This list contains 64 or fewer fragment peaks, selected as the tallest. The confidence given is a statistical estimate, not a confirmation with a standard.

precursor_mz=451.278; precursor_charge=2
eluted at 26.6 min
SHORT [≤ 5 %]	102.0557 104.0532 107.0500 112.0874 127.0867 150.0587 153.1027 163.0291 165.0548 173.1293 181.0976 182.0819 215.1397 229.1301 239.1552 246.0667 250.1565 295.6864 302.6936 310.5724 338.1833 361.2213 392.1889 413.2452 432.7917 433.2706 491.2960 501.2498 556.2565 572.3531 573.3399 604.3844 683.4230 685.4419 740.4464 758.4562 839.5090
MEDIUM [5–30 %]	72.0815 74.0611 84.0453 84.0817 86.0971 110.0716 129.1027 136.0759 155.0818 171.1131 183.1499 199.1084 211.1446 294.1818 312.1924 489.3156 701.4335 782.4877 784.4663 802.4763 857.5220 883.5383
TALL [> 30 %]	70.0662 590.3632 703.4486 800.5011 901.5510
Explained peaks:
- 361.2213: y3
- 489.3156: y4
- 590.3632: y5
- 295.6864: y5 2+
- 703.4486: y6
- 800.5011: y7
- 199.1084: b2
- 312.1924: b3
- 413.2452: b4
- 784.4663: b7
- 572.3531: y5-H2O
- 573.3399: y5-NH3
- 685.4419: y6-H2O
- 782.4877: y7-H2O
- 181.0976: b2-H2O
- 294.1818: b3-H2O
- 74.0611: a1
- 171.1131: a2
- 901.5510: precursor
- 183.1499: int(PL-CO)
- 211.1446: int(PL)
- 215.1397: int(LT)
- 683.4230: int(PLTKRS)
- 70.0662: P immonium
- 72.0815: V immonium
- 84.0817: K-NH3 immonium
- 86.0971: L/I immonium
- 112.0874: R-NH3 immonium
Proposed sequence: TPLTKRSV (near certain)
Calculated monoisotopic mass: 900.5393 Da; Protein: DNA polymerase alpha subunit B (POLA2, Q14181); Location: 130-137; Taxon: Homo sapiens; Neutral mass: 900.541 Da

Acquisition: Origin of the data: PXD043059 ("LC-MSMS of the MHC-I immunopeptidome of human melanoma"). Organism: Homo sapiens. Sample conditions: extract: MHC class I immunoprecipitated peptides. Measurement was carried out with no protease digestion. Analysis was carried out on orbitrap.